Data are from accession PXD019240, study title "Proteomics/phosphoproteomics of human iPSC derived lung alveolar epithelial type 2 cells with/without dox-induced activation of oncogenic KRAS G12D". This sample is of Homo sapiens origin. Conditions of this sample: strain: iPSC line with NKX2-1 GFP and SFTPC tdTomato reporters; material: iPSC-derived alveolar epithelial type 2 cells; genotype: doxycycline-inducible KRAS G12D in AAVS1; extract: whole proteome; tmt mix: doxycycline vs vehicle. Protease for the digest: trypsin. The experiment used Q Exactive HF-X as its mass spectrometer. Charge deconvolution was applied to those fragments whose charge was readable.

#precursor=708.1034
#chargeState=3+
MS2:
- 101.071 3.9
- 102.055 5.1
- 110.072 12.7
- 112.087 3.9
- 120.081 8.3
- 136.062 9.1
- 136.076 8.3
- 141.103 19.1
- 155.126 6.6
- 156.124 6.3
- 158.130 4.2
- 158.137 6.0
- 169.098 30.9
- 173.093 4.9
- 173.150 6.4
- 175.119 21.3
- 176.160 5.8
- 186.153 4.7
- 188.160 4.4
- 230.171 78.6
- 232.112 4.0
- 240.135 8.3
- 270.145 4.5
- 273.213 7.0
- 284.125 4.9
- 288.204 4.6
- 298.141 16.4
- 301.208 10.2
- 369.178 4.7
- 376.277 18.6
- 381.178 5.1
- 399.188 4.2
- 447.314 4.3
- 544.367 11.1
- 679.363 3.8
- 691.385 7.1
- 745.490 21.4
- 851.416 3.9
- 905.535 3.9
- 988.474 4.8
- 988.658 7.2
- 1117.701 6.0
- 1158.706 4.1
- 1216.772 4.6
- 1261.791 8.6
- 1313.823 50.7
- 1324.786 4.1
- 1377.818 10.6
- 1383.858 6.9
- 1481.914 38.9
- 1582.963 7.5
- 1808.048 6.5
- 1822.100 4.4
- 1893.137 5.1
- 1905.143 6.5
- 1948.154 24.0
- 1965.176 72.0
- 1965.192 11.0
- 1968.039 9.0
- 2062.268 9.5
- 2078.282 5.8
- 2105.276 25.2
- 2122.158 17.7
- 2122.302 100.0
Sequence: [+229.1629]-AYNTLIK[+229.1629]DK[+229.1629]VNR (prob. 90%)
PTMs: a TMT 6/10/11-plex tag on the N-terminus, a TMT 6/10/11-plex tag on K7 and a TMT 6/10/11-plex tag on K9 | Molecular formula: C87[13C]12H167N22[15N]3O25 | Intensity explained: 38% | Bonds covered: 5 of 11 | Protein match: Carnitine O-acetyltransferase (CRAT, P43155) | Taxon: Homo sapiens | Residues whose order the peaks leave open: Y2-T4, K7-D8, K9-N11
Peak annotations:
ion	m/z
y1	175.119
y4	745.490
y11	1822.100
b1	301.208
b4	679.363
b6	905.535
b8	1377.818
y7-NH3	1313.823
a1	273.213
precursor	2122.302
immonium R-NH3	112.087
immonium Y	136.076
tag ion	230.171